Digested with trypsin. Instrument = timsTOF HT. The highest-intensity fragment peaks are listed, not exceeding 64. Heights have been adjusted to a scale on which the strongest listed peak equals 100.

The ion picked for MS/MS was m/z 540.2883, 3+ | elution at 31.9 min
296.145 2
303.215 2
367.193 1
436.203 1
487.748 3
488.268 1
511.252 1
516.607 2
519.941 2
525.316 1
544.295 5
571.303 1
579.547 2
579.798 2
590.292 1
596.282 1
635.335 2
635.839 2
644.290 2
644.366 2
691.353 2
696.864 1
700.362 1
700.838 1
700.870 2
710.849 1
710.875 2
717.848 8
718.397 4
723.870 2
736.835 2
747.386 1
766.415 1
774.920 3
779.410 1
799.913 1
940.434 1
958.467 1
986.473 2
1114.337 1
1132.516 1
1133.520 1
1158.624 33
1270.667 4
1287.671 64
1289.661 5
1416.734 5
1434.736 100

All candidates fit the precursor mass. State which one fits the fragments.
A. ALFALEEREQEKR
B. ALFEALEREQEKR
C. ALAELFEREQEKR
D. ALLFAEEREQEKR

ALFEALEREQEKR, labeled B. Matched b and y ions: 4 for A, 6 for B, 3 for C and 3 for D.

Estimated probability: 99%
Annotation:
* 1434.736 = y11
* 1287.671 = y10
* 1158.624 = y9
* 544.295 = y8++
* 1416.734 = y11-H2O
* 487.748 = y7++
* 303.215 = y2
* 635.839 = y10-H2O++ isotope
* 635.335 = y10-H2O++
* 571.303 = y9-NH3++